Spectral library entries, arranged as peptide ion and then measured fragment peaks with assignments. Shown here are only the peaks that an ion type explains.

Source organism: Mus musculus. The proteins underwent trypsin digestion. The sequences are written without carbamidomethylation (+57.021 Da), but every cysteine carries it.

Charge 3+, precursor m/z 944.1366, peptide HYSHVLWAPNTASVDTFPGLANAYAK
110.072 9 immonium H
120.081 6 immonium F
129.103 6 y1-H2O
136.076 7 immonium Y
147.113 5 y1
159.092 5 immonium W
212.103 14 internal-PN
218.150 6 y2
273.134 4 a2
295.140 15 internal-PNT-H2O
301.129 10 b2
313.150 17 internal-PNT
339.202 5 internal-PGLA
381.211 5 y3
384.188 10 internal-APNT
452.252 5 y4
452.747 12 y9²⁺
462.228 5 b7²⁺
471.221 5 internal-PNTAS
497.747 12 b8²⁺
566.294 11 y5
596.295 5 a5
603.293 5 b10²⁺
624.287 17 b5
637.331 12 y6
644.817 10 b11-H2O²⁺
653.820 9 b11²⁺
680.333 10 b12-H2O²⁺
689.339 6 b12²⁺
723.849 18 b13-H2O²⁺
732.854 9 b13²⁺
737.373 23 b6
773.377 5 b14-H2O²⁺
807.435 10 y8
881.424 6 b16-H2O²⁺
887.459 9 y9-NH3
904.487 100 y9
923.453 28 b7
966.493 8 a8
994.489 64 b8
1051.556 15 y10
1152.605 12 y11
1153.594 7 y22²⁺
1267.629 23 y12
1366.695 7 y13
1453.740 10 y14
P(correct): 99%